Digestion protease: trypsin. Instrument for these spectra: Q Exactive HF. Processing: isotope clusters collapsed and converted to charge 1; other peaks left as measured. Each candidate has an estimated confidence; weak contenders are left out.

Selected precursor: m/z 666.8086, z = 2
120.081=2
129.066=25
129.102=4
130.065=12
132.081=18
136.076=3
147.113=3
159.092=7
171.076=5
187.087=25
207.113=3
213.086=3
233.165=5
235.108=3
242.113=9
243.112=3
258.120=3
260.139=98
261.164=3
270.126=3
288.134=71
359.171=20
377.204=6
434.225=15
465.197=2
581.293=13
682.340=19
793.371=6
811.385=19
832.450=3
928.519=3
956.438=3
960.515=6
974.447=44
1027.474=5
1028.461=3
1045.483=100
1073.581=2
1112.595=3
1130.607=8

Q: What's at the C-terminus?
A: K (lysine).

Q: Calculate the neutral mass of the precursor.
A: M = (m/z − 1.00728) × 2 = 1331.603 Da.

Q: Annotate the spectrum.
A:
imm. F	120.081
y1-H2O	129.102
imm. Y	136.076
y1	147.113
imm. W	159.092
int(AY-CO)	207.113
int(AY)	235.108
a2	260.139
b2-H2O	270.126
b2	288.134
b3	359.171
y3	377.204
y4	434.225
int(AYET)	465.197
y5	581.293
y6	682.340
y7-H2O	793.371
y7	811.385
y8-H2O	956.438
y8	974.447
y9-H2O	1027.474
y9-NH3	1028.461
y9	1045.483

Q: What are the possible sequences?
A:
1. TWAYETFGTEK - near certain

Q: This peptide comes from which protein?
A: Acetyl-CoA carboxylase 1 (ACC1, Q38970), residues 58 to 68; the same sequence is also encoded elsewhere (other genes: 3).

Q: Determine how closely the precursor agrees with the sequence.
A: The mass error is -0.6 ppm, as the calculated m/z is 666.8090.

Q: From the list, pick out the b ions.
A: b2 and b3.